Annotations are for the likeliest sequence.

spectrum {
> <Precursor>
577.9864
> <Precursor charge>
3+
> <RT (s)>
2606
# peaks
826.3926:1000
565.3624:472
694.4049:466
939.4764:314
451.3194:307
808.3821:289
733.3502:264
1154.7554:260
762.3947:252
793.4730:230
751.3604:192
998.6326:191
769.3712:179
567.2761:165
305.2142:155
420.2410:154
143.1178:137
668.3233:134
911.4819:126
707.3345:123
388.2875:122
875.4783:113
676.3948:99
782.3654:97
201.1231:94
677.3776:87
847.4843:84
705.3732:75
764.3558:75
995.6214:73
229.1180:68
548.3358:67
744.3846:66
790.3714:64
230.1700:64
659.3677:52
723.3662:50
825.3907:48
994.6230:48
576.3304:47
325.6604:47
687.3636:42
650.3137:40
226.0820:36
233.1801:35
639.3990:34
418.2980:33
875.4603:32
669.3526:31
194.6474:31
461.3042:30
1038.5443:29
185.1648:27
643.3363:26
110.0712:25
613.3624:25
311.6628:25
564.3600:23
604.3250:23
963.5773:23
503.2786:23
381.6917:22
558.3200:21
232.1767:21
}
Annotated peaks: y1 = 451.3194, y2 = 565.3624, y3 = 694.4049, y4 = 793.4730, y6 = 963.5773, b1 = 420.2410, b2 = 567.2761, b3 = 668.3233, b4 = 769.3712, b5 = 826.3926, b6 = 939.4764, b7 = 1038.5443, y2-NH3 = 548.3358, y3-H2O = 676.3948, y3-NH3 = 677.3776, b2-CH4SO = 503.2786, b3-CH4SO = 604.3250, b3-H2O = 650.3137, b4-CH4SO = 705.3732, b4-H2O = 751.3604, b5-CH4SO = 762.3947, b5-H2O = 808.3821, b6-CH4SO = 875.4783, a6 = 911.4819, VE-CO internal = 201.1231, VE internal = 229.1180, tag ion = 305.2142
Rank 1: [TMTpro]-DM[Oxidation]TTGIVENK[TMTpro] - 99%
Formula: C61[13C]14H128N14[15N]4O25S
Calculated monoisotopic mass: 1730.9370 Da
Mass error: +0.2 ppm
Bonds covered: 9 of 9
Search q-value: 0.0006
Observed mass: 1730.937 Da
Order taken from the database: none

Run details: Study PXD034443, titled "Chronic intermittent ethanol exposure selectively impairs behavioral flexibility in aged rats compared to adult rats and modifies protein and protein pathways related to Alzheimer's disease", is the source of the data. Material from Rattus norvegicus was analysed. Sample conditions: material: hippocampus; time: aged (70 weeks old at start); tmt mix: ethanol gavage and water gavage rats; fraction: 19. Protease used: trypsin. MS/MS acquired on Q Exactive HF.